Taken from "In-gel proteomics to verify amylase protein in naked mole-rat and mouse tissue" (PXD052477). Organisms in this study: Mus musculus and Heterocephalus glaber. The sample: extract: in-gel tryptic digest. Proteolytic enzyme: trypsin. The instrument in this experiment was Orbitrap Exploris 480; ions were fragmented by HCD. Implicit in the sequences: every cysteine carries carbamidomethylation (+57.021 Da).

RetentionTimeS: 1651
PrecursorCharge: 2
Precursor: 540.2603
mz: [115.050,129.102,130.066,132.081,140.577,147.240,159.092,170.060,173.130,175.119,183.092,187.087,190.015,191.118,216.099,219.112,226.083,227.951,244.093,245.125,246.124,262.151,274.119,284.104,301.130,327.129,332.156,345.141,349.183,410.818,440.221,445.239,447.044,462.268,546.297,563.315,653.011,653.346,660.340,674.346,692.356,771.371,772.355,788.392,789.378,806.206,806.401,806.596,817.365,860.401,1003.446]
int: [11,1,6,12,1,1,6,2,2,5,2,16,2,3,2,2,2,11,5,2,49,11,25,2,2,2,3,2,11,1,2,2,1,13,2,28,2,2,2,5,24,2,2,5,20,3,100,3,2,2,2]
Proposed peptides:
#1 SWNETLSSR	99%
Modified residues: none
Molecular formula: C45H70N14O17
Calculated mass: 1078.5043 Da
Precursor mass error: +1.6 ppm
Bond coverage: 7 of 8
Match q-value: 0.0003
Neutral mass: 1078.506 Da
Fragment assignments: 806.40 = y7, 246.12 = a2, 563.32 = y5, 274.12 = b2, 692.36 = y6, 789.38 = y7-NH3, 462.27 = y4, 262.15 = y2, 349.18 = y3, 159.09 = imm(W), 175.12 = y1, 788.39 = y7-H2O, 244.09 = int(NE), 674.35 = y6-H2O, 332.16 = y3-NH3, 327.13 = int(NET-H2O), 345.14 = int(NET), 226.08 = int(NE-H2O), 301.13 = int(WN), 245.13 = y2-NH3, 216.10 = int(NE-CO), 445.24 = y4-NH3